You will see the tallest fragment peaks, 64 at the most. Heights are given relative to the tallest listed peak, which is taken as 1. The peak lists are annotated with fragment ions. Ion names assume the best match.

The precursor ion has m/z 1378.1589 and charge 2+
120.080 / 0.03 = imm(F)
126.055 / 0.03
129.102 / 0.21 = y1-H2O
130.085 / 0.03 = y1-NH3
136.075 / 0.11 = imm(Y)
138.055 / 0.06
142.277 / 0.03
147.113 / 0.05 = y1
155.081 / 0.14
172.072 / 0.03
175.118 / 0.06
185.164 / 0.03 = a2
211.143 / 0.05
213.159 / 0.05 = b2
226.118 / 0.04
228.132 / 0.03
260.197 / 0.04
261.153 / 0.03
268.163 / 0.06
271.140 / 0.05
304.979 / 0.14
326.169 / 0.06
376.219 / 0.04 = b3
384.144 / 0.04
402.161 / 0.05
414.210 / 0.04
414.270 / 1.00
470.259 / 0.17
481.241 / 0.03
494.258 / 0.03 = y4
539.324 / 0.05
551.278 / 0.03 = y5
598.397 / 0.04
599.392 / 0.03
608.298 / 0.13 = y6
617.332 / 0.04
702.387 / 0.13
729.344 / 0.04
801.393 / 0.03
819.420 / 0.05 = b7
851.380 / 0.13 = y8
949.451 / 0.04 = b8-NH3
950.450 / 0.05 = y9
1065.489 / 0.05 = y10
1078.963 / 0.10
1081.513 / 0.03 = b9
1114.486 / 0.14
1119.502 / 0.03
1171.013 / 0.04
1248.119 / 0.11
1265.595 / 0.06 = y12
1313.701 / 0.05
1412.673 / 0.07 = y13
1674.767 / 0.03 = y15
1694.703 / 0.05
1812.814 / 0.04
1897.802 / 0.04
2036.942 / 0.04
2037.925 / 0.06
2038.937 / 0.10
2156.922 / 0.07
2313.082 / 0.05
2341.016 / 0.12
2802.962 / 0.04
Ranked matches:
#1 VLYEGKEFDYVFSIDVNEGGPSYK | very high, 99%
PTMs: none
Calculated monoisotopic mass: 2754.3065 Da
Explained intensity: 26%
Bonds covered: 13 of 23
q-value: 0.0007
From protein: Phospholipase A-2-activating protein (Plaa, P27612)
Organism: Mus musculus
Precursor neutral mass: 2754.303 Da
Residues whose order the peaks leave open: V1-L2, E4-E7, F8-D9, Y10-V11, S13-I14, N17-E18, P21-Y23

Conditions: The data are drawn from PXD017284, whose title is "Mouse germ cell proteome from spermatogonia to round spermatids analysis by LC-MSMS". Material from Mus musculus was analysed. Experimental condition: material: male germ cells; fraction: fraction 3. The digesting enzyme was trypsin. Instrument: Q Exactive HF (fragmentation by HCD).